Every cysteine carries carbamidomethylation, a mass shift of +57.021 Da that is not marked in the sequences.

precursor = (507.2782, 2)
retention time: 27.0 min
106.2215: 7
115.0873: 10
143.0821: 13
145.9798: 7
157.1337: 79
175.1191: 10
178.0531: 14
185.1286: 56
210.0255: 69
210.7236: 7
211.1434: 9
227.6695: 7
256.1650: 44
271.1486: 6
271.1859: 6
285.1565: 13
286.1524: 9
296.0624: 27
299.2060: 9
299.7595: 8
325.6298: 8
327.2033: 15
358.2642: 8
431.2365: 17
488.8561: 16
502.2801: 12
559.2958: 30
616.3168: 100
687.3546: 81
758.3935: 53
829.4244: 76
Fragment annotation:
175.1191	y1 +R
431.2365	y5
559.2958	y7 +GA
616.3168	y8 +G
687.3546	y9 +A
758.3935	y10 +A
829.4244	y11 +A
185.1286	b2 +AI
256.1650	b3 +A
327.2033	b4 +A
286.1524	y3-NH3
157.1337	a2
299.2060	a4
115.0873	int(AA-CO)
143.0821	int(AA)
Putative peptide: AIAAAGGAGAGAR
Posterior probability: 0.99
Modified residues: none; Precursor mass error: +0.4 ppm; Intensity explained: 73%; Bonds covered: 7 of 12; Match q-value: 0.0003; Precursor neutral mass: 1012.542 Da; Residues the ladder does not order: A1-I2, G7-A8, G9-A12

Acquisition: Cleaved with trypsin. Setup: Q Exactive, HCD.